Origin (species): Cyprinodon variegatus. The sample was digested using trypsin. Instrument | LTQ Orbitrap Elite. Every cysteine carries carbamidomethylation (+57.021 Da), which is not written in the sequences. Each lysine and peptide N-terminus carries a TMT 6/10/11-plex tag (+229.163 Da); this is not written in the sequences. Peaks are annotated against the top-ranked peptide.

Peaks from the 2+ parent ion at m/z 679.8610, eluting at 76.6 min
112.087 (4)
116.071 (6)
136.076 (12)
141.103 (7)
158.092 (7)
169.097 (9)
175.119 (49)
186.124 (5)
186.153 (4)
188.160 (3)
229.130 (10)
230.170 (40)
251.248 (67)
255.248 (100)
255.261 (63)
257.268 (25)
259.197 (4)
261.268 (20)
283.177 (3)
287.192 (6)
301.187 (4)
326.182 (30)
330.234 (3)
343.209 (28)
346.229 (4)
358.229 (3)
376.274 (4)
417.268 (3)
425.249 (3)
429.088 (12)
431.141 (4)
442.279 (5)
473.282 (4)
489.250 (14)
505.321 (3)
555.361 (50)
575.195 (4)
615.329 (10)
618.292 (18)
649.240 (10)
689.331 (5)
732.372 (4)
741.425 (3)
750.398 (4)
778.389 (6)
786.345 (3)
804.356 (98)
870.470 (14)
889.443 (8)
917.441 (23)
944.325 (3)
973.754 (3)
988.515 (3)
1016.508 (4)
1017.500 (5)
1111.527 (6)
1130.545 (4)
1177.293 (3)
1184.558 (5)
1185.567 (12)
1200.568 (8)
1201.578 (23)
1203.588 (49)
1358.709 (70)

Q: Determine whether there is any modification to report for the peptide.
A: No.

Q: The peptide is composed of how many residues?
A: Peptide length = 11 residues.

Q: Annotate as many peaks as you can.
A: y1 175.119, y3 343.209, y4 442.279, y5 555.361, y7 741.425, y8 870.470, b1 287.192, b3 489.250, b4 618.292, b5 689.331, b6 804.356, b7 917.441, b8 1016.508, y1-NH3 158.092, y2-NH3 229.130, y3-NH3 326.182, y4-NH3 425.249, b6-H2O 786.345, a1 259.197, a2 346.229, a7 889.443, a8 988.515, p 1358.709, internal DEAD 431.141, Imm-R-NH3 112.087, intact tag 230.170

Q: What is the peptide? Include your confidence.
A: GSDEADLVPAR (prob. 99%)